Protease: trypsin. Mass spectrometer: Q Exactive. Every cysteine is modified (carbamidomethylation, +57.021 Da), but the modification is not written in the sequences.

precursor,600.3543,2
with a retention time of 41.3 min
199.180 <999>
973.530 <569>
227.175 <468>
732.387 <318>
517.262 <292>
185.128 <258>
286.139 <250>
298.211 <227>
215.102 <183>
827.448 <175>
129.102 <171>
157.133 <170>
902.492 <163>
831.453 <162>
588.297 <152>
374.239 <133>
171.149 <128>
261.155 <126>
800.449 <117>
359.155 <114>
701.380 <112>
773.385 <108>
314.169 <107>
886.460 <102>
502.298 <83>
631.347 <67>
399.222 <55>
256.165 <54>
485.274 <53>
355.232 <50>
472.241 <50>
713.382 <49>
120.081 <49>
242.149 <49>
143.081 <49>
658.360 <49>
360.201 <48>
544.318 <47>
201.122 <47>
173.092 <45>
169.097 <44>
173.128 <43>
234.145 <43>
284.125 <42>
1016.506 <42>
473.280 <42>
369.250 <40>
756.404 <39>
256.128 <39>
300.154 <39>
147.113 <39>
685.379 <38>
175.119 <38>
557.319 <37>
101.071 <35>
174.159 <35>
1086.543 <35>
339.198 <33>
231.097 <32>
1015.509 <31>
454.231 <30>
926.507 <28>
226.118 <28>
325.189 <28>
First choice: IIAAVTEQLNK - very strong
PTMs: none; Elemental formula: C53H94N14O17; Calculated monoisotopic mass: 1198.6921 Da; Matched intensity: 61%; Backbone bonds with an ion: 8 of 10; Order taken from the database: T6-E7
Assignments:
| m/z | ion |
|---|---|
| 199.180 | a2 |
| 973.530 | y9 |
| 227.175 | b2 |
| 732.387 | y6 |
| 185.128 | int. IA |
| 298.211 | b3 |
| 129.102 | y1-H2O |
| 157.133 | int. IA-CO |
| 902.492 | y8 |
| 831.453 | y7 |
| 374.239 | y3 |
| 261.155 | y2 |
| 359.155 | int. TEQ |
| 502.298 | y4 |
| 256.165 | int. IAA |
| 485.274 | y4-NH3 |
| 355.232 | int. IAAV |
| 472.241 | int. TEQL |
| 242.149 | int. QL |
| 143.081 | int. AA |
| 201.122 | int. VT |
| 173.128 | int. VT-CO |
| 369.250 | b4 |
| 147.113 | y1 |
| 101.071 | imm Q |
| 231.097 | int. TE |